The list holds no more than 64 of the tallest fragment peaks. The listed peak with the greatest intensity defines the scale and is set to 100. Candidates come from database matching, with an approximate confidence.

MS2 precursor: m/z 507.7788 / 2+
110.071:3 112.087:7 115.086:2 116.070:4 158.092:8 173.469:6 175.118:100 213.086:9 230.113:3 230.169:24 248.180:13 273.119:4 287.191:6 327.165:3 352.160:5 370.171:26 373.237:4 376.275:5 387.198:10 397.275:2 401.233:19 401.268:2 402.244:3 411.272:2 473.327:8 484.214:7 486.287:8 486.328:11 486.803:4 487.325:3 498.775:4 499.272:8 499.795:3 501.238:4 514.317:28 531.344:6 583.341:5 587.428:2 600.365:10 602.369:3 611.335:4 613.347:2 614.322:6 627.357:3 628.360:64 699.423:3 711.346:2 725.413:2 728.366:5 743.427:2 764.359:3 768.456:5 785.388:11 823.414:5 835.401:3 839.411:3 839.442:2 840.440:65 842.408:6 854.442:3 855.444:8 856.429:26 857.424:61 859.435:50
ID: (+229.16)-GNLNPDR
Match probability: 99%
Formula: C39[13C]4H72N13[15N]O14
Calculated mass: 1013.5457 Da
From protein: PH domain-containing protein (CTHT_0009680, G0S0E0)
Position in protein: 193-199
Organism: Chaetomium thermophilum
Measured neutral mass: 1013.543 Da
Order not fixed by the main ion series: none
Interpreted peaks: immonium R-NH3 (112.087), y1-NH3 (158.092), y1 (175.118), int(PD) (213.086), whole tag (230.169), y2-NH3 (273.119), b1 (287.191), y3-NH3 (370.171), a2 (373.237), y3 (387.198), b2 (401.233), y4-NH3 (484.214), p-H2O^2 (498.775), y4 (501.238), b3 (514.317), a4 (600.365), b4-NH3 (611.335), y5 (614.322), b4 (628.360), y6-NH3 (711.346), b5 (725.413), y6 (728.366), b6-NH3 (823.414), b6 (840.440)

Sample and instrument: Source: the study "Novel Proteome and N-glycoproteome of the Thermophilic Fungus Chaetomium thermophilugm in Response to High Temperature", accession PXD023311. Sampled organism(s): Thermochaetoides thermophila. Conditions of this sample: strain: CGMCC 3.17990; material: mycelium; medium: CCM medium; time: 3 days growth; temperature: 30, 50 and 55 °C mixed in one TMT set; fraction: 12. Proteins were cut into peptides with trypsin. Note that the data were acquired on Q Exactive Plus with HCD fragmentation.